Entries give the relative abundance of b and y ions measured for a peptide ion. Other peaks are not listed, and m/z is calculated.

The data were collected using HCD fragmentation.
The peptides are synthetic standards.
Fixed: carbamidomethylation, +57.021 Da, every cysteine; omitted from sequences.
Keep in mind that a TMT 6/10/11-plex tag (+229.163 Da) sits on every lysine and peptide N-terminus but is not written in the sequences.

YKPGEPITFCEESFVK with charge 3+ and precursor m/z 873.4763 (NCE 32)
375.7494	20	b2++
376.2757	100	y1
393.2336	10	b1
452.7865	4	b4++
475.3441	41	y2
517.3077	64	b5++
564.2839	4	y7++
565.8342	33	b6++
622.3762	69	b7++
672.9000	56	b8++
709.4446	51	y4
746.4342	25	b9++
750.4915	24	b2
826.4495	20	b10++
838.4872	36	y5
890.9708	22	b11++
955.4921	31	b12++
967.5298	28	y6
999.0082	21	b13++
1033.6083	29	b5
1122.0765	9	b15++
1127.5604	32	y7
1243.7451	13	b7
1274.6288	22	y8
1344.7927	6	b8
1375.6765	21	y9
1585.8134	7	y11

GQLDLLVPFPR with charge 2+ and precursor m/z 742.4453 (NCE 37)
175.1190	13	y1
272.1717	23	y2
287.1917	17	b1
415.2502	30	b2
419.2401	4	y3
516.2929	47	y4
528.3343	11	b3
615.3613	13	y5
643.3613	100	b4
728.4454	16	y6
756.4453	64	b5
841.5294	89	y7
869.5294	86	b6
956.5564	16	y8
968.5978	63	b7
1069.6405	13	y9
1197.6990	6	y10
1212.7190	6	b9

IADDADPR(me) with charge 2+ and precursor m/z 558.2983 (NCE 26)
189.1346	1	y1
286.1874	100	y2
343.2543	1	b1
529.3184	2	b3
644.3453	2	b4
830.4093	68	b6

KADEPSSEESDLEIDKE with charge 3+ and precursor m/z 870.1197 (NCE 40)
294.2177	3	b1++
329.7362	3	b2++
387.2497	100	b3++
451.7710	28	b4++
500.2974	12	b5++
505.3183	56	y2
543.8134	14	b6++
587.3294	11	b7++
587.4281	9	b1
620.3453	27	y3
651.8507	17	b8++
658.4652	3	b2
716.3720	11	b9++
733.4293	19	y4
759.8881	3	b10++
773.4922	25	b3
817.4015	29	b11++
862.4719	13	y5
873.9435	2	b12++
902.5347	11	b4
938.4648	2	b13++
975.5560	8	y6
1086.6195	2	b6
1090.5829	3	y7
1177.6150	5	y8
1306.6576	2	y9

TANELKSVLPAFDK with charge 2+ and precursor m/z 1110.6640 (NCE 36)
331.2179	7	b1
376.2757	100	y1
402.2550	6	b2
491.3027	17	y2
516.2979	10	b3
601.8609	6	b7++
638.3711	12	y3
645.3405	26	b4
651.3951	8	b8++
707.9371	19	b9++
709.4082	4	y4
731.9553	6	y9++
758.4246	18	b5
788.4974	10	y10++
791.9821	9	b11++
806.4610	98	y5
853.0187	3	y11++
910.0401	5	y12++
919.5450	31	y6
923.0297	10	b13++
945.5587	10	y13++
1018.6135	8	y7
1105.6455	21	y8
1115.6825	31	b6
1202.7145	28	b7
1301.7830	39	b8
1414.8669	52	b9
1462.9033	5	y9
1845.0522	8	b13

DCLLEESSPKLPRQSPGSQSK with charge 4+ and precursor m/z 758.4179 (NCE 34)
345.1971	100	b1
376.2757	76	y1
416.7399	26	y6++
463.3078	39	y2
505.2278	54	b2
591.3663	17	y3
618.3119	69	b3
623.3754	46	y13+++
650.8622	19	y10++
652.3861	11	y14+++
678.3984	22	y4
681.3968	33	y15+++
707.4042	13	y11++
724.4110	31	y16+++
731.3959	69	b4
733.7330	7	b15+++
735.4199	26	y5
767.4252	13	y17+++
805.1199	13	y18+++
809.4316	35	b10++
832.4726	48	y6
860.4385	54	b5
865.9736	17	b11++
885.7986	7	b20+++
896.1581	15	y20+++
919.5046	17	y7
934.5595	43	y13++
978.0756	11	y14++
989.4811	26	b6
1021.5916	17	y15++
1047.5632	7	y8
1076.5132	13	b7
1086.1129	11	y16++
1150.6342	9	y17++
1163.5452	11	b8

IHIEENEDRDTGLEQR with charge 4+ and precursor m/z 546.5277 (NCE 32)
175.1190	7	y1
240.6602	33	b2++
297.2023	14	b3++
303.1775	25	y2
343.2543	21	b1
361.7236	33	b4++
426.2448	11	b5++
432.2201	6	y3
455.9035	2	b9+++
480.3132	100	b2
483.2663	5	b6++
487.7543	16	y8++
494.2458	3	b10+++
527.9284	1	b11+++
545.2678	16	y9++
547.7876	3	b7++
568.5992	3	y14+++
593.3973	4	b3
602.3256	4	y5
605.3011	2	b8++
609.7891	6	y10++
614.2855	2	y15+++
627.6444	2	b14+++
666.8105	16	y11++
703.3734	4	y6
722.4398	1	b4
731.3318	31	y12++
795.8531	44	y13++
818.4003	1	y7
819.8997	5	b12++
852.3952	6	y14++
876.4417	2	b13++

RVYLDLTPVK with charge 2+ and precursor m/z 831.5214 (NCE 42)
376.2757	96	y1
386.2713	44	b1
438.7607	21	b5++
475.3441	9	y2
485.3397	10	b2
495.3027	2	b6++
572.3969	79	y3
648.4031	8	b3
673.4446	13	y4
761.4871	12	b4
786.5287	19	y5
876.5141	100	b5
901.5556	4	y6
989.5981	4	b6
1014.6396	4	y7
1090.6458	5	b7
1177.7030	3	y8
1286.7670	4	b9

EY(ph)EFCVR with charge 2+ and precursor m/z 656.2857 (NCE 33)
175.1190	100	y1
274.1874	32	y2
359.2128	24	b1
434.2180	18	y3
581.2864	37	y4
602.2424	10	b2
710.3290	5	y5
731.2850	57	b3
878.3535	47	b4
953.3587	18	y6
1038.3842	43	b5
1137.4525	32	b6